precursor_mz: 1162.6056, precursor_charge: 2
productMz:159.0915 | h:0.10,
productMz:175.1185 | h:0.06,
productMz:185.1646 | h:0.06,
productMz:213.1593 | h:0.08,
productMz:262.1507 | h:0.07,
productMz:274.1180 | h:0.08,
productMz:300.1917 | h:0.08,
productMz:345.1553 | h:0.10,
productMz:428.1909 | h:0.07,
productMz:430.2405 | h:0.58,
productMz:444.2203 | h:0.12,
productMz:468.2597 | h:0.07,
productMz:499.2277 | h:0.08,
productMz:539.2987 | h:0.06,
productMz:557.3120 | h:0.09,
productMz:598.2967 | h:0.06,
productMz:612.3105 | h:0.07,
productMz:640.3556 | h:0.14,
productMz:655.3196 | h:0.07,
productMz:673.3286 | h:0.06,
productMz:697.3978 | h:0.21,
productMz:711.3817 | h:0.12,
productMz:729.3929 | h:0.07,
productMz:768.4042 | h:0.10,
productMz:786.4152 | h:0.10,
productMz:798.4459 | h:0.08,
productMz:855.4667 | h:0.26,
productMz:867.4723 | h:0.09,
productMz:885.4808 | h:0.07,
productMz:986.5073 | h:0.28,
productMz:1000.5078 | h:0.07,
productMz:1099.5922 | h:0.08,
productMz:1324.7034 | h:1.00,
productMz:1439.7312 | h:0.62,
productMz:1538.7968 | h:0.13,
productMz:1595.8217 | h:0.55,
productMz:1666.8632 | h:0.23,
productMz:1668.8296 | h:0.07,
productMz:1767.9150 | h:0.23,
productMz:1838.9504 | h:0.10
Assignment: IVSWATAGVDPQIMGTGPIPASR (very strong)
Modified residues: none | Elemental formula: C103H166N28O31S | Theoretical neutral mass: 2323.1995 Da | Precursor error: -1.2 ppm | Share of listed intensity explained: 91% | Measured neutral mass: 2323.197 Da | Order taken from the database: I1-V2, P11-Q12, G17-I19, P20-A21
Ion assignments: imm(W) at 159.09 | y(1) at 175.12 | a(2) at 185.16 | b(2) at 213.16 | y(2) at 262.15 | internal SW at 274.12 | b(3) at 300.19 | internal SWA at 345.16 | y(4) at 430.24 | internal VSWA at 444.22 | b(4)-H2O at 468.26 | b(5)-H2O at 539.30 | b(5) at 557.31 | y(7) at 697.40 | b(7)-H2O at 711.38 | b(7) at 729.39 | b(8)-H2O at 768.40 | b(8) at 786.42 | y(8) at 798.45 | y(9) at 855.47 | b(9)-H2O at 867.47 | b(9) at 885.48 | y(10) at 986.51 | b(10) at 1000.51 | y(11) at 1099.59 | y(13) at 1324.70 | y(14) at 1439.73 | y(15) at 1538.80 | y(16) at 1595.82 | y(17) at 1666.86 | y(18) at 1767.92 | y(19) at 1838.95

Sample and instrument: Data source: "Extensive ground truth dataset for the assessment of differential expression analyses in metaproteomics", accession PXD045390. The enzyme used for digestion was trypsin. Instrument: Orbitrap Exploris 480; fragmentation: HCD.